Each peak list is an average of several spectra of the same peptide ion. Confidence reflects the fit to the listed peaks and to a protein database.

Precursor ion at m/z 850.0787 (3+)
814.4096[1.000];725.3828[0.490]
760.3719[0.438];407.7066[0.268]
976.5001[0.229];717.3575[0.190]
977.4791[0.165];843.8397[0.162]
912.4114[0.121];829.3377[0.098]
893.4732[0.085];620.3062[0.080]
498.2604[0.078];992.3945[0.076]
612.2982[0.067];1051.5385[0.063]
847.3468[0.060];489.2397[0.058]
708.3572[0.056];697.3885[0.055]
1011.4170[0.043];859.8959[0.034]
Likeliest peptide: IQQGAGGLPAGTFGDGGSYPPPGSGFR [probable]
Monoisotopic mass: 2547.2142 Da
Share of listed intensity explained: 71%
Order not fixed by the main ion series: I1-A5, P9-A10, G11-T12, F13-S18, P22-R27
What each peak is: y8++ at 407.7066, y9++ at 489.2397, b5 at 498.2604, b7 at 612.2982, y6 at 620.3062, a8 at 697.3885, b8-NH3 at 708.3572, y7 at 717.3575, b8 at 725.3828, y8 at 814.4096, b10 at 893.4732, y19++ at 912.4114, y9 at 977.4791, b12 at 1051.5385

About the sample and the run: The sample is from Zea mays. Precursor fragmentation: CID.